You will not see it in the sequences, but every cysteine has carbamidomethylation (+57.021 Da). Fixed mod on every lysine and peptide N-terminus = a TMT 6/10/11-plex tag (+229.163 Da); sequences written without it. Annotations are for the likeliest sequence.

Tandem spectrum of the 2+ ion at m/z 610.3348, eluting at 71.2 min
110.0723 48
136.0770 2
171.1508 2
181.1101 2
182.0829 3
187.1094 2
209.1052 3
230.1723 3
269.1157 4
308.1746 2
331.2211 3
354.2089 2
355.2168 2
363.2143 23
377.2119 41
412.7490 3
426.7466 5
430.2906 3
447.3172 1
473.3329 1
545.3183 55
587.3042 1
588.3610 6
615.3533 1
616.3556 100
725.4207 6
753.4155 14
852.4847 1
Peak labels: y1 182.08 | y2 269.12 | b1 331.22 | b2 430.29 | b3 545.32 | b4 616.36 | b5 753.42 | b5 2+ 377.21 | b6 852.48 | b6 2+ 426.75 | a4 588.36 | a5 725.42 | internal AH-CO 181.11 | internal VS 187.11 | internal AH 209.11 | internal AHV 308.17 | Imm-H 110.07 | Imm-Y 136.08 | tag ion 230.17
Peptide: TVDAHVVSY [confident]
Molecular formula: C52[13C]4H87N12[15N]O17; Precursor mass error: +8.4 ppm; Share of listed intensity explained: 89%; Bonds covered: 8 of 8; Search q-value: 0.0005; Protein: Ubiquitin-associated-domain-containing protein (Dhaf_2232, B8FSQ4); Order not fixed by the main ion series: none

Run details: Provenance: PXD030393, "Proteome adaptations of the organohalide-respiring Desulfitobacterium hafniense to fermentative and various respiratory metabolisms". organism=Desulfitobacterium hafniense DCB-2. Sample details: strain: DCB-2; material: cells; extract: OFF-Gel peptide fraction; fraction: 04. Digestion of the proteins employed trypsin. Instrument = Orbitrap Fusion Lumos; fragmentation = HCD.